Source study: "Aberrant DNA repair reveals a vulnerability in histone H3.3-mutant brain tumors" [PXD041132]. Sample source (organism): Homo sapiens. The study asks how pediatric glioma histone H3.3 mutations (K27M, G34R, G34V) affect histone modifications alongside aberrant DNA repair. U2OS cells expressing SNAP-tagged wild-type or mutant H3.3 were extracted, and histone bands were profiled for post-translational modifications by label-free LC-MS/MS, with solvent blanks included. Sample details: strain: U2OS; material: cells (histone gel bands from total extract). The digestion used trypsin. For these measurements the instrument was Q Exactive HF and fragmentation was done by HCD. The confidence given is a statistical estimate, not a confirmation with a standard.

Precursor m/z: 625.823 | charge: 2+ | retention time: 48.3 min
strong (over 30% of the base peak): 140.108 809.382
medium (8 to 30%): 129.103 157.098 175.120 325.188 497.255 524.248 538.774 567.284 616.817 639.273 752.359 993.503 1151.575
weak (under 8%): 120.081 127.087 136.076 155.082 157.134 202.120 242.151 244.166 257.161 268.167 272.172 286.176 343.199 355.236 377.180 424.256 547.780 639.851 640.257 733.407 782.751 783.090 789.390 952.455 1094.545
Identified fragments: y1+ = 175.120 | y3+ = 377.180 | y4+ = 524.248 | y5+ = 639.273 | y6+ = 752.359 | y7+ = 809.382 | y8+ = 993.503 | y8++ = 497.255 | y9+ = 1094.545 | y9++ = 547.780 | y10+ = 1151.575 | b2+ = 157.098 | b10++ = 538.774 | y10-H2O++ = 567.284 | b4-H2O+ = 424.256 | a2+ = 129.103 | prec-H2O++ = 616.817 | int. K[+56.0262]G = 242.151 | int. TK[+56.0262]-H2O = 268.167 | int. TK[+56.0262] = 286.176 | int. GTK[+56.0262]-H2O = 325.188 | int. GTK[+56.0262] = 343.199 | int. K[+56.0262]GL = 355.236 | imm. F = 120.081
Best match: VGTK[+56.0262]GLDFSDR - 0.90
Modified residues: propionylation on K4
Theoretical neutral mass: 1249.6303 Da
Intensity explained: 72%
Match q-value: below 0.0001
Protein: Dynactin subunit 2 (DCTN2, Q13561)
Protein positions: 62-72
Organism: Homo sapiens